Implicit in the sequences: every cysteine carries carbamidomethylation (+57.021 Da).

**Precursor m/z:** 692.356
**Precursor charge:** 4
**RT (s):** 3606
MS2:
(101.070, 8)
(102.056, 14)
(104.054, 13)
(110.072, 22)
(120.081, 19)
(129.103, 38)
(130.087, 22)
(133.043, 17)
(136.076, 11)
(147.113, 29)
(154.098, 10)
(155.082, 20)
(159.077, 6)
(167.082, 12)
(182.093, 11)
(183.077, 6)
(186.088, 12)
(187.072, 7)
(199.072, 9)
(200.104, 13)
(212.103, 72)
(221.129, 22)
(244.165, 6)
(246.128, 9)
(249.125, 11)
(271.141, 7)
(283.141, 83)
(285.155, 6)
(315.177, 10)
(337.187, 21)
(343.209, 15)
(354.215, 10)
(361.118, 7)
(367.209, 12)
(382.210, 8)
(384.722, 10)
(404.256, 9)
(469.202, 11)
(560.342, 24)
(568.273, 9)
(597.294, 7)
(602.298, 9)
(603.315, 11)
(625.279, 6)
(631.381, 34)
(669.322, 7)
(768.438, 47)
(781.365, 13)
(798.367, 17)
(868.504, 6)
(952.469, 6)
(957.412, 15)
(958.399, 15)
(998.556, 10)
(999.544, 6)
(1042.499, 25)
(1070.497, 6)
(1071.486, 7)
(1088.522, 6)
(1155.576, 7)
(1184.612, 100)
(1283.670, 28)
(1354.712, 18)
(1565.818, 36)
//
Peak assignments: y(1) +K = 147.113 | y(4) +GSI = 404.256 | y(6) +GV = 560.342 | y(7) +A = 631.381 | y(8) +H = 768.438 | y(8)^2+ = 384.722 | y(10) +MV = 998.556 | y(12) +GE = 1184.612 | y(13) +V = 1283.670 | y(14) +A = 1354.712 | y(16) +PN = 1565.818 | b(2) +QA = 200.104 | b(3) +A = 271.141 | y(1)-H2O = 129.103 | y(1)-NH3 = 130.087 | b(2)-H2O = 182.093 | b(2)-NH3 = 183.077 | b(5)-H2O = 469.202 | b(6)-H2O = 597.294 | b(7)-NH3 = 669.322 | b(8)-NH3 = 798.367 | b(9)-H2O = 957.412 | b(9)-NH3 = 958.399 | b(10)-H2O = 1070.497 | b(10)-NH3 = 1071.486 | a(1) = 101.070 | internal AS = 159.077 | internal NA = 186.088 | internal GE = 187.072 | internal PN = 212.103 | internal PNA = 283.141 | internal NAV = 285.155 | internal AEC = 361.118 | internal PNAV = 382.210 | internal PNAVGE = 568.273 | imm. E = 102.056 | imm. M = 104.054 | imm. H = 110.072 | imm. C(cam) = 133.043
Plausible peptides:
#1 QAASEKAECLLPNAVGEMVHAGVGSIK	99%
Molecular formula: C117H196N34O39S2; Monoisotopic mass: 2765.3840 Da; Cleavages seen: 12 of 26; Observed mass: 2765.395 Da

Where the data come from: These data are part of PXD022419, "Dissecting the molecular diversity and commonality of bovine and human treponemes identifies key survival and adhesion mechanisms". Cleavage enzyme: trypsin. Instrument used: Q Exactive.